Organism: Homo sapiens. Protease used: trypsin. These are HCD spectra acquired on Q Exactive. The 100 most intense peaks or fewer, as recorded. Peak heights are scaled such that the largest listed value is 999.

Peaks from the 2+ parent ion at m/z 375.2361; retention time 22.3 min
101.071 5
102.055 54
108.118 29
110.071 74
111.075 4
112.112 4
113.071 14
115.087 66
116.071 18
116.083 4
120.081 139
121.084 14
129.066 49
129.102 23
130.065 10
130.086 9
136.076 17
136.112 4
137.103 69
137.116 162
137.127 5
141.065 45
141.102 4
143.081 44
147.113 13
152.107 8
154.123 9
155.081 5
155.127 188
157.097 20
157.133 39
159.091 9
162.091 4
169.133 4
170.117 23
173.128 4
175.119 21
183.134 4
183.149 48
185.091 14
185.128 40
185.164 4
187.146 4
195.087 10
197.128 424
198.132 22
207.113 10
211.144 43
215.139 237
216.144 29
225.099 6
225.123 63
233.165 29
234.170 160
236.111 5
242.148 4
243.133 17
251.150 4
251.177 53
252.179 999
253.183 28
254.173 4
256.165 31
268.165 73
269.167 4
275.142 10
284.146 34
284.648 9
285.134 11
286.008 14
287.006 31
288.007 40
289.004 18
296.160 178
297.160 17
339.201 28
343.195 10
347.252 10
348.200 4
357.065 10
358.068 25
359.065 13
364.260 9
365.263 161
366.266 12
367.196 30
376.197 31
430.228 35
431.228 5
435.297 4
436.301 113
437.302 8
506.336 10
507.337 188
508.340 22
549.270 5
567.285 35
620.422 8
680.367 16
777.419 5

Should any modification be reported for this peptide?
Yes, it bears a heavy SILAC label on K7.

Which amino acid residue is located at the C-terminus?
Lysine [K].

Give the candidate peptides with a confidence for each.
  ELAALPK(+8.01) (very high, 99%)

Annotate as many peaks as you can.
- a1, 102.055
- int AA-CO, 115.087
- y1-H2O, 137.116
- int AA, 143.081
- y1, 155.127
- int LA-CO, 157.133
- int LP-CO, 183.149
- int LA, 185.128
- int LP, 211.144
- a2, 215.139
- a2 iso1, 216.144
- b2-H2O, 225.123
- y2-H2O, 234.170
- b2, 243.133
- y2, 252.179
- y2 iso1, 253.183
- y5++, 254.173
- int LAA, 256.165
- b3-H2O, 296.160
- b3-H2O iso1, 297.160
- y3-H2O, 347.252
- y3, 365.263
- y3 iso1, 366.266
- b4-H2O, 367.196
- y4, 436.301
- y4 iso1, 437.302
- y5, 507.337
- y5 iso1, 508.340
- y6, 620.422

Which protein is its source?
Leucine-rich repeat-containing protein 59 (LRRC59, Q96AG4), residues 34 to 40.